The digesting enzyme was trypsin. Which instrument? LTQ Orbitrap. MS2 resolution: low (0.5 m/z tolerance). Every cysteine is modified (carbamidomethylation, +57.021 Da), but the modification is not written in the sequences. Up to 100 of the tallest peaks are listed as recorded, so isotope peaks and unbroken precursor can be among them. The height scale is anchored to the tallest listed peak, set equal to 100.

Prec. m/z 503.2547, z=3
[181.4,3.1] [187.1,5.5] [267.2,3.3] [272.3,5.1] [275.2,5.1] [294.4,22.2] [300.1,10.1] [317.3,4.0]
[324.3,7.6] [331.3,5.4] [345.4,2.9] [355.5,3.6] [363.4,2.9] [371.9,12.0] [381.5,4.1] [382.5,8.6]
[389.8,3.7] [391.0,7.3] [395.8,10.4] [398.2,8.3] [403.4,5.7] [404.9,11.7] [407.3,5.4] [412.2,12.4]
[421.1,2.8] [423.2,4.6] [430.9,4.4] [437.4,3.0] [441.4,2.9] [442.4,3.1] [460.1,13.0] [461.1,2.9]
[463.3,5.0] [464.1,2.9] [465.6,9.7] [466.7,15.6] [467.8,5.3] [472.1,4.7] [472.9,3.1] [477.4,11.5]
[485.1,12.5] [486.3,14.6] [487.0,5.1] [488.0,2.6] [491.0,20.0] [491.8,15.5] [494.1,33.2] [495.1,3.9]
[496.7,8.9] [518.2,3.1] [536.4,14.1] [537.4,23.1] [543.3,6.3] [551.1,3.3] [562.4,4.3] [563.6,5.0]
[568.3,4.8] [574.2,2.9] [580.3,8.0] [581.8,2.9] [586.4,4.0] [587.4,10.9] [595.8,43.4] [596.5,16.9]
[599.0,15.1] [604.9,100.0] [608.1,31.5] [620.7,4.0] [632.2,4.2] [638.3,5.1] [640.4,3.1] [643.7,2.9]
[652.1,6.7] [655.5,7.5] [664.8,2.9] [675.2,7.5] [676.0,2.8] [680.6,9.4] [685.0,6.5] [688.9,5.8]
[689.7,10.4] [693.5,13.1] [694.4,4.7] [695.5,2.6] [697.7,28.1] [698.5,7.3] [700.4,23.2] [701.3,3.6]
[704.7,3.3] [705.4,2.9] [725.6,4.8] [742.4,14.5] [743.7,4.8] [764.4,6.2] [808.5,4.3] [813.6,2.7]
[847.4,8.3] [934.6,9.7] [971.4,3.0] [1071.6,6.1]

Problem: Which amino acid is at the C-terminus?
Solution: It is arginine (R).

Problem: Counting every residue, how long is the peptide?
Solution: 11 residues in total.

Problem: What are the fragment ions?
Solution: y9²⁺ (604.9), y9-H2O²⁺ (595.8), b9²⁺ (608.1), y10²⁺ (697.7), y5 (700.4), y4 (537.4), y2 (294.4), b9-H2O²⁺ (599.0), b7²⁺ (486.3), y8²⁺ (536.4), b6²⁺ (404.9), b7-H2O²⁺ (477.4), b6-H2O²⁺ (395.8), b2 (300.1), y7 (934.6), y6 (847.4), y8 (1071.6), a2 (272.3), y3 (423.2), b6 (808.5), y5+i (701.3), b3 (437.4), b7 (971.4)

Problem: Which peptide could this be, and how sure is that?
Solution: IWHHSFYNELR(+6.02)
Reliability: near certain

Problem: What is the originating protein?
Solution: Actin, aortic smooth muscle (Acta2, P62737), residues 87 to 97; it is shared, with other genes numbering 2.